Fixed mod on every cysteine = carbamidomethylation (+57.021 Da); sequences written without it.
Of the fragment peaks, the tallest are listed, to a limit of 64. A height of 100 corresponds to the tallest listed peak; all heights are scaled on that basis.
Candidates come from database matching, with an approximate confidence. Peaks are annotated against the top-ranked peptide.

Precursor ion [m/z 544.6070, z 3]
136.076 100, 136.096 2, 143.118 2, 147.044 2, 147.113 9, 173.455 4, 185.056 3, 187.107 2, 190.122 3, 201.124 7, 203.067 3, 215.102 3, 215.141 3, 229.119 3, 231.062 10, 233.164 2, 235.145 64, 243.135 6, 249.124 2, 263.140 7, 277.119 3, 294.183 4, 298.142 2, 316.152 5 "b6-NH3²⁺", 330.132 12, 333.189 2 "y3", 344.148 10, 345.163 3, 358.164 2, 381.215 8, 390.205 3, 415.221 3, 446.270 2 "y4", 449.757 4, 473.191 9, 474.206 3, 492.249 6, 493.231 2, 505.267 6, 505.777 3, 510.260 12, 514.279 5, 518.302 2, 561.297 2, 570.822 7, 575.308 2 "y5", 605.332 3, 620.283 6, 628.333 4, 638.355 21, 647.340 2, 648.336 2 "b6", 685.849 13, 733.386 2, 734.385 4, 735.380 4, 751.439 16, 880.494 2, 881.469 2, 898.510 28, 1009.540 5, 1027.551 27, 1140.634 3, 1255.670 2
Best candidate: FKSGEVDFFEIASR
Chance of being right: 90%
Modifications: none
Molecular formula: C75H110N18O23
Calculated monoisotopic mass: 1630.7991 Da
Intensity explained: 3%
Backbone bonds with an ion: 4 of 13
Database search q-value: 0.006
Organism: Fusobacterium nucleatum
Observed mass: 1630.799 Da
Residues the ladder does not order: F1-V6, D7-F9, A12-R14
Looks chimeric with: YVDDIEFIKESFK (3+, m/z 544.94): y1 147.113, b2 263.140, y2 294.183, y3 381.215, y4 510.260, y5 638.355, y6 751.439, y7 898.510, y8 1027.551, y9 1140.634

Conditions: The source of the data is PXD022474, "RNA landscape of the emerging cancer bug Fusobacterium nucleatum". The sample was obtained from Fusobacterium nucleatum subsp. nucleatum ATCC 23726. Peptides were produced with trypsin as the protease. Instrument: Orbitrap Fusion, HCD.